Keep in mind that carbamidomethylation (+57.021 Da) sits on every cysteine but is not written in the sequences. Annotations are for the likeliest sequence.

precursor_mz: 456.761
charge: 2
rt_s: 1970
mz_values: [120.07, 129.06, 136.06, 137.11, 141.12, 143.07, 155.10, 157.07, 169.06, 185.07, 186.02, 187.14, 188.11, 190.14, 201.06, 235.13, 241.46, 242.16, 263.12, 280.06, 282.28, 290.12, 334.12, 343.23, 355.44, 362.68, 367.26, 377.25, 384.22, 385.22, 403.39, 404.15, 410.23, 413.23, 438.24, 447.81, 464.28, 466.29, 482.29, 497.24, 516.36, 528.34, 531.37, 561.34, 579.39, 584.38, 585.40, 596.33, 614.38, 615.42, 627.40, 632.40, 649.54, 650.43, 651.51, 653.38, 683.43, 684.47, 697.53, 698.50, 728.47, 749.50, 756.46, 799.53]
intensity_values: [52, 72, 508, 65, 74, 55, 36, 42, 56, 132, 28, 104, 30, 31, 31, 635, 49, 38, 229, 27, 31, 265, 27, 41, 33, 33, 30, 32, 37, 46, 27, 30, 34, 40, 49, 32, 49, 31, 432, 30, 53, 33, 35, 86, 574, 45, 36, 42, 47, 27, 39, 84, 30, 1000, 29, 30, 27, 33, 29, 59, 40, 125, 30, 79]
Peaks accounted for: y1 +R[Label:13C(6)15N(4)] 185.07; y3 +SL 385.22; y4 +P 482.29; y5 +P 579.39; y5(2+) 290.12; y6 +A 650.43; y7 +V 749.50; b2 +YV 263.12; b3 +A 334.12; b5 +PP 528.34; b7 +SL 728.47; y3-H2O 367.26; y4-H2O 464.28; y5-H2O 561.34; y6-H2O 632.40; b4-H2O 413.23; a2 235.13; y6+i 651.51
ID: YVAPPSLR[Label:13C(6)15N(4)] (confidence 99%)
Molecular formula: C36[13C]6H67N7[15N]4O11
Calculated monoisotopic mass: 911.5104 Da
Matched intensity: 62%
Backbone bonds with an ion: 6 of 7
Source protein: Multifunctional protein CAD (CAD, P27708)
Residues: 2103-2110

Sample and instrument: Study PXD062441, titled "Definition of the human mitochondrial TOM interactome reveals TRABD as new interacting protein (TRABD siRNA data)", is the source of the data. Sample: Homo sapiens. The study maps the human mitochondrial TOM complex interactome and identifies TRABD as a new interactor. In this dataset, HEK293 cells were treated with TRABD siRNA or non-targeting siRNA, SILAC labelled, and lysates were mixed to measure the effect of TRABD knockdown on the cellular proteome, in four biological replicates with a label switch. Recorded for this sample: strain: HEK293 Flp-In T-REx; material: whole cell lysate; medium: SILAC DMEM high glucose with 10% dialyzed FBS; time: 72 h after siRNA transfection; silac mix: TRABD siRNA versus non-targeting siRNA. Enzyme used for proteolysis: trypsin. Mass spectrometer Orbitrap Ascend, fragmentation HCD. The fragment scans are low resolution (about ±0.5 m/z).